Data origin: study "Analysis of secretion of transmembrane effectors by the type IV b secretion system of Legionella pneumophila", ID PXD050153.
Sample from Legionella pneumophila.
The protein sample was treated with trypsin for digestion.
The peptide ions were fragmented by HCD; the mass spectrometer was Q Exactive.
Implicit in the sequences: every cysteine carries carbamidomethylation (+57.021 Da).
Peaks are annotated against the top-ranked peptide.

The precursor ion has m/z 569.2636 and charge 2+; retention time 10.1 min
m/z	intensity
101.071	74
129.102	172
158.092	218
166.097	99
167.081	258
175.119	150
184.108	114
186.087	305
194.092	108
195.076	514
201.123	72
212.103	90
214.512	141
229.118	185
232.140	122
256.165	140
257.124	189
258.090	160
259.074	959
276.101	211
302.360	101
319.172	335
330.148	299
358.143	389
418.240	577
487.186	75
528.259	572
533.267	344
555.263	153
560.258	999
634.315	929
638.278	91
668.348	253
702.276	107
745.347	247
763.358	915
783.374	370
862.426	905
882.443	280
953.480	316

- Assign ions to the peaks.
  y1 +R 175.119
y2 +G 232.140
y3 +S 319.172
y4 +V 418.240
y5 +D 533.267
y6 +T 634.315
y7 +E 763.358
y8 +V 862.426
b2 +QM(+15.99) 276.101
y1-NH3 158.092
y7-H2O 745.347
b2-CH4SO 212.103
b2-H2O 258.090
b2-NH3 259.074
b3-NH3 358.143
b4-NH3 487.186
b6-H2O 702.276
a1 101.071
prec-H2O^2+ 560.258
int(VE-CO) 201.123
int(VE) 229.118

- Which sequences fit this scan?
  1. QM(+15.99)VETDVSGR [0.99]

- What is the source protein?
  Peptidoglycan D,D-transpeptidase MrdA (mrdA, A0A2S6EZ82), residues 231 to 240; number of other genes with the same peptide: 1.

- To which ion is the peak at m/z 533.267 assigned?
  The ion y5 accounts for m/z 533.267: the last 5 residues (DVSGR), charge 1+.

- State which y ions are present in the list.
  y1, y2, y3, y4, y5, y6, y7 and y8.